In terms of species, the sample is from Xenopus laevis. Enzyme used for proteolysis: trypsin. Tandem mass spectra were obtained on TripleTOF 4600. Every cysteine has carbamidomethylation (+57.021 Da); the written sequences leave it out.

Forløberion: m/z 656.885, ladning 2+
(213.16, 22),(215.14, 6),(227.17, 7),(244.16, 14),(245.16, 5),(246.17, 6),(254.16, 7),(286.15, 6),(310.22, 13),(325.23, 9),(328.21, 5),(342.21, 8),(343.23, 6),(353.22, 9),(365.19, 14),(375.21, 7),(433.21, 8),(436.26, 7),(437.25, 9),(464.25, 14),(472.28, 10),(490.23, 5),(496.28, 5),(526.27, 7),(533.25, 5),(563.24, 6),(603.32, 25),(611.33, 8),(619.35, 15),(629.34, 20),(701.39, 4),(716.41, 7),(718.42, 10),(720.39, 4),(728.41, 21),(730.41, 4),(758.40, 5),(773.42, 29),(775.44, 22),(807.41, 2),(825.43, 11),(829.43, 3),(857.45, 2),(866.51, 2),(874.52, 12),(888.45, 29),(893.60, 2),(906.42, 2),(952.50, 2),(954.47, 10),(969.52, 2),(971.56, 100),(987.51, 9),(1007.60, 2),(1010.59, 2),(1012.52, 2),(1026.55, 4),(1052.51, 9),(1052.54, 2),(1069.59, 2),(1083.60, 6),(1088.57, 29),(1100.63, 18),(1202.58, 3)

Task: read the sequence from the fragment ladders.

For the precursor at m/z 656.885 in charge state 2+, the neutral mass is 1311.755 Da.

y ladder from the C-terminus, baseline water + proton = 19.018:
y2 244.16: +225.14 = a mass that would fit K + P
y3 343.23: +99.07 = V
y4 472.28: +129.05 = E
y5 619.35: +147.07 = F
y6 718.42: +99.07 = V
y7 775.44: +57.02 = G
y8 874.52: +99.08 = V
y9 971.56: +97.04 = P
End of the y ladder to MH+: 341.20 = unidentified residues

b ladder, starting at 1.007 for a proton, read from the N-terminus:
b2 213.16: +212.15 = a mass that would fit L/I + V
b? 1069.59: +856.43 = unidentified residues
Interval from the last b ion to the full peptide (MH+ less H2O): 225.16 = a mass that would fit K + P

The complement of y 971.56 lies 129.05 from b 213.16: E

Reading, N- to C-terminus: {212.15}EPVGVFEV{225.14} (unresolved stretches are given as masses).

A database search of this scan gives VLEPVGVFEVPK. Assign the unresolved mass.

The gap of 212.15 is VL, calculated 212.152.
The gap of 225.14 is PK, calculated 225.148.
Calculated mass 1311.744 Da; observed 1311.755 Da.

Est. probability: 99%
Interpreted peaks: b2 (213.16), y2 (244.16), y3-H2O (325.23), y3 (343.23), internal PVGV (353.22), internal GVFE (433.21), y4 (472.28), y5 (619.35), y6-NH3 (701.39), y6 (718.42), y7-NH3 (758.40), y7 (775.44), y8 (874.52), b9-H2O (952.50), y9 (971.56), b10 (1069.59)